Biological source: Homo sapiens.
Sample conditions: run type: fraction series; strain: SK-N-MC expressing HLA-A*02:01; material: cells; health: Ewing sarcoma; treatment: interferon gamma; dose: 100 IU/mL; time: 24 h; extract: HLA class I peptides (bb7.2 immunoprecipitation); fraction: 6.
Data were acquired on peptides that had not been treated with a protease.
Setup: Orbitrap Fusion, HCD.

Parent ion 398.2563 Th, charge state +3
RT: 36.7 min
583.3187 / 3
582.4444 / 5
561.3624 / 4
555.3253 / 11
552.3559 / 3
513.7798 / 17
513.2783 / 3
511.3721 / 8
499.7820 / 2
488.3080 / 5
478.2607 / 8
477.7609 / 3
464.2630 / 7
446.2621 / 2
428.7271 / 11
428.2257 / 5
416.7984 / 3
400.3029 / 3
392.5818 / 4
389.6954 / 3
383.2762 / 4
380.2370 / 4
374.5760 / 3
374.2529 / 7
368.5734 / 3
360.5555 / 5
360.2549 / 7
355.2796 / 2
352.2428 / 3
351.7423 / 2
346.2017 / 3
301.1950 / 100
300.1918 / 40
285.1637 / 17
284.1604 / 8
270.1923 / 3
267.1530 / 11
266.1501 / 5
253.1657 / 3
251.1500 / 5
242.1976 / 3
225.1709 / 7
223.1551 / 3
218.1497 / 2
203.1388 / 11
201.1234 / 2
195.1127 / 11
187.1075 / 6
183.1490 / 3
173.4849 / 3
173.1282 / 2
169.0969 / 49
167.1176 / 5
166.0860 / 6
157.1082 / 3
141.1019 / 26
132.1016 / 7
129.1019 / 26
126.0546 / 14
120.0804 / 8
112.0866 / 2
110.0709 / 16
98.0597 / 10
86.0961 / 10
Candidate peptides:
1) RLIKVHLDKA - 90%
PTMs: none | Formula: C54H97N17O13 | Calculated mass: 1191.7452 Da | Error: +1.6 ppm | Matched intensity: 14% | Bonds covered: 7 of 9 | From protein: Small ribosomal subunit protein eS7 (RPS7, P62081) | Position in protein: 152-161 | Neutral mass: 1191.747 Da | Order not shown by the fragments: R1-L2, L7-D8
Ions assigned:
m/z 110.0709: Imm-H
m/z 86.0961: Imm-L/I
m/z 511.3721: b4
m/z 374.2529: b6++
m/z 488.3080: b8++
m/z 392.5818: p-NH3+++
m/z 383.2762: b3
m/z 253.1657: b2-NH3
m/z 583.3187: y5
m/z 242.1976: a2
m/z 270.1923: b2
m/z 552.3559: b9++
m/z 446.2621: y4
m/z 355.2796: a3
m/z 218.1497: y2
m/z 112.0866: Imm-R-NH3
m/z 201.1234: y2-NH3